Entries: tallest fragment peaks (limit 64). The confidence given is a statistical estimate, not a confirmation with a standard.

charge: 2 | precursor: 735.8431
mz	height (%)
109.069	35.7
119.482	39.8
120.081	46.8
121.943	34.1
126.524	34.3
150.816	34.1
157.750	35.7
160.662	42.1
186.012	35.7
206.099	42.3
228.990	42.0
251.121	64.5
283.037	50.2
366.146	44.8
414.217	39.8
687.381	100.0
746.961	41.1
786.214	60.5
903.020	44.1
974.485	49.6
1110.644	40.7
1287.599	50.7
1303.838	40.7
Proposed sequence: MFSMTGEPMNVVK
Estimated confidence: fairly high
Elemental formula: C63H103N15O19S3 | Theoretical neutral mass: 1469.6717 Da | Error: -0.0 ppm | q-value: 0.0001 | Source protein: Microsomal triglyceride transfer protein (MTTP, A0A671WSL7) | Measured neutral mass: 1469.672 Da
Ion assignments:
120.08  imm(F)
251.12  a2
366.15  b3
687.38  y6
974.49  y9

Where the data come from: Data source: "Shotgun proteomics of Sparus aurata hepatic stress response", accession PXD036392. Organism: Sparus aurata. Digested with trypsin. Instrument used: Q Exactive.